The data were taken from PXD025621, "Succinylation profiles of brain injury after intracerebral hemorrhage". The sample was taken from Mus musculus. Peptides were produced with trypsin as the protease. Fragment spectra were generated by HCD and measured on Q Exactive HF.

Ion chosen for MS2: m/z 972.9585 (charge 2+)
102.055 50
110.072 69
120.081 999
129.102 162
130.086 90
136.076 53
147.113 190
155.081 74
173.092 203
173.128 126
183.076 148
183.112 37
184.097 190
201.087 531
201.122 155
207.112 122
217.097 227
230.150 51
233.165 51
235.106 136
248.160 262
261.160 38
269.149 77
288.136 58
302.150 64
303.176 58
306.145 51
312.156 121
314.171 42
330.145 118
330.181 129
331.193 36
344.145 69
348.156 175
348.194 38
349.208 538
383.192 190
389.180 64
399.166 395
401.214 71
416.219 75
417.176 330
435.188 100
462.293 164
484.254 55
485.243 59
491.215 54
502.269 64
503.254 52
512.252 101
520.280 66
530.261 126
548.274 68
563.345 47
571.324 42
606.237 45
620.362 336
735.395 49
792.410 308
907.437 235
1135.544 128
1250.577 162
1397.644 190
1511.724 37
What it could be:
* EAFSLFDK[+100.0160]DGDGTITTK (0.99)
PTMs: succinylation on K8
Formula: C85H129N19O33
Calculated monoisotopic mass: 1943.9000 Da
Bond coverage: 15 of 16
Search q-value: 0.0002
Observed mass: 1943.902 Da
Order not shown by the fragments: E1-A2
Annotated peaks:
102.055,a_1+
120.081,immonium F
129.102,y_1-H2O+
130.086,y_1-NH3+
147.113,y_1+
173.092,a_2+
173.128,internal SL-CO
183.076,b_2-H2O+
183.112,internal SL-H2O
201.087,b_2+
201.122,internal SL
207.112,internal FS-CO
217.097,internal FS-H2O
230.150,y_2-H2O+
233.165,internal LF-CO
235.106,internal FS
248.160,y_2+
261.160,internal LF
288.136,internal AFS-H2O
306.145,internal AFS
330.145,b_3-H2O+
330.181,internal FSL-H2O
344.145,internal DK[+100.0160]
348.156,b_3+
348.194,internal FSL
349.208,y_3+
417.176,b_4-H2O+
435.188,b_4+
462.293,y_4+
491.215,internal FDK[+100.0160]
520.280,a_5+
530.261,b_5-H2O+
548.274,b_5+
563.345,y_5+
606.237,internal FDK[+100.0160]D
620.362,y_6+
735.395,y_7+
792.410,y_8+
907.437,y_9+
1135.544,y_10+
1250.577,y_11+
1397.644,y_12+